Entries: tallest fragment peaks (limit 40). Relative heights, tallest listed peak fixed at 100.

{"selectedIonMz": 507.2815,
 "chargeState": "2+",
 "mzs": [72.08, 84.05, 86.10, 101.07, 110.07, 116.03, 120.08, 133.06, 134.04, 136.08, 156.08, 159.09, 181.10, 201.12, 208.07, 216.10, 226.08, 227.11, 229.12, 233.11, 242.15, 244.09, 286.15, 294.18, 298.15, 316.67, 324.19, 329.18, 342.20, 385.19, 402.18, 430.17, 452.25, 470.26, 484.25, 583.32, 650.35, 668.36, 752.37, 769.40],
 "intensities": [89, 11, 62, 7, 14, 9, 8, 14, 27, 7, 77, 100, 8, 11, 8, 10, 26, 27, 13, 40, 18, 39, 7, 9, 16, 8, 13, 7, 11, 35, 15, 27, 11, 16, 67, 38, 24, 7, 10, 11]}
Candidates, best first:
  EVIQPTIVD (99%)
Modifications: none; Calculated mass: 1012.5441 Da; Share of listed intensity explained: 37%; Backbone bonds with an ion: 6 of 8; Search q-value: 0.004; Termini: one end was not made by the enzyme; Order not shown by the fragments: E1-V2, P5-T6
Identified fragments:
72.08  V immonium
84.05  E-H2O immonium
86.10  L/I immonium
101.07  Q immonium
116.03  y1-H2O
134.04  y1
201.12  a2
229.12  b2
233.11  y2
324.19  b3-H2O
342.20  b3
452.25  b4-H2O
470.26  b4
650.35  b6-H2O
668.36  b6

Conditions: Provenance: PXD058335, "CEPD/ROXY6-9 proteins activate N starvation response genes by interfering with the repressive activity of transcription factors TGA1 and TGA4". The biological material was derived from Arabidopsis thaliana. Experimental condition: strain: Col-0; material: root; treatment: biotin 150 µM, 1 h; extract: streptavidin pull-down of biotinylated proteins. Digestion: trypsin. Instrument for these spectra: Q Exactive HF. Peaks come from MaxQuant's processed lists, in which most multiply charged fragments are given as 1+.